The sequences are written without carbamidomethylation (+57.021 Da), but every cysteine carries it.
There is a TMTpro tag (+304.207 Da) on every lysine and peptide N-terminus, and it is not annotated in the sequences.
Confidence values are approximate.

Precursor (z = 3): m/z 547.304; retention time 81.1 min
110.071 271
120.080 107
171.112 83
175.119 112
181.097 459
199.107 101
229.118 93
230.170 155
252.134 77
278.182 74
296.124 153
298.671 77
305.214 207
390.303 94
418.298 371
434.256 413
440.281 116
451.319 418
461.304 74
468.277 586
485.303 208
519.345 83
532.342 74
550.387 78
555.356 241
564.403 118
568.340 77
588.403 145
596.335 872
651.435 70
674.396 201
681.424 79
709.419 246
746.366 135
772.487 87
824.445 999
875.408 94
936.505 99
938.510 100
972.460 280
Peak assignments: y1 = 175.119 | y6 = 746.366 | y7 = 875.408 | y8 = 972.460 | b1 = 418.298 | b2 = 555.356 | b2²⁺ = 278.182 | a1 = 390.303 | immonium H = 110.071 | cleaved tag = 305.214
Peptide candidates: {"LHIPELEEAER": 0.99}
Molecular formula: C66[13C]7H119N17[15N]2O23
Calculated mass: 1638.8902 Da
Share of listed intensity explained: 23%
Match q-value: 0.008
Residues whose order the peaks leave open: L6-E10

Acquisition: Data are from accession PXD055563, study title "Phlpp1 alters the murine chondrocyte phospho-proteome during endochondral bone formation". Taxonomy: Mus musculus. Experimental condition: material: chondrocytes; extract: total protein (unenriched); fraction: 09. Cleaved with trypsin. The mass spectrometer was Orbitrap Fusion Lumos.